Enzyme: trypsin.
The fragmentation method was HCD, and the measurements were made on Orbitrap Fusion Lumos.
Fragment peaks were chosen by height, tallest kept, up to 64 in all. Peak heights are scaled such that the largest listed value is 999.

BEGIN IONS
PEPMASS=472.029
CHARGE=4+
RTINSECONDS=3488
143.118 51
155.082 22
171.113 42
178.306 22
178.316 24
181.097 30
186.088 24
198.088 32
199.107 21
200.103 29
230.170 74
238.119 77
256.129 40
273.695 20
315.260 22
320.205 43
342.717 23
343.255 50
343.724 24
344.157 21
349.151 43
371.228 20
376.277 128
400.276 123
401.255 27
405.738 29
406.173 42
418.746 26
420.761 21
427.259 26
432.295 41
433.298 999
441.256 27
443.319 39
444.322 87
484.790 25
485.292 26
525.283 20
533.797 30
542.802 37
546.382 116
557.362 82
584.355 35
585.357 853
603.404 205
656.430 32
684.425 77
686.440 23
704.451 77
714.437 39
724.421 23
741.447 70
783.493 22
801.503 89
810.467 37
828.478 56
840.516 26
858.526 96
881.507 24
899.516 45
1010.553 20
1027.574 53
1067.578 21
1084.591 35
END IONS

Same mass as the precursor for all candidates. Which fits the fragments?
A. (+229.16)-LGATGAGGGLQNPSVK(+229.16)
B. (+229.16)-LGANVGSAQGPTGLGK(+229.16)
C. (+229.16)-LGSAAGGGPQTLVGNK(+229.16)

Choice B, (+229.16)-LGANVGSAQGPTGLGK(+229.16).

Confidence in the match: 99%
Fragment matches: internal GL-CO 143.118, internal GP 155.082, internal GL 171.113, internal PT-H2O 181.097, internal AN 186.088, internal PT 199.107, internal AQ 200.103, intact tag 230.170, internal GPT-H2O 238.119, internal GPT 256.129, y3 2+ 273.695, a1 315.260, b1 343.255, y5-H2O 2+ 343.724, internal GSAQ 344.157, y1 376.277, b2 400.276, y6 2+ 401.255, y7-H2O 2+ 420.761, y2 433.298, a3 443.319, y8-H2O 2+ 484.790, y8-H2O 2+ isotope 485.292, y3 546.382, a4 557.362, b4 585.357, y4 603.404, a5 656.430, b5 684.425, y5-H2O 686.440, y5 704.451, b6-NH3 724.421, b6 741.447, y6-H2O 783.493, y6 801.503, b7-H2O 810.467, b7 828.478, y7-H2O 840.516, y7 858.526, b8-H2O 881.507, b8 899.516, b9-NH3 1010.553, b9 1027.574, b10-NH3 1067.578, b10 1084.591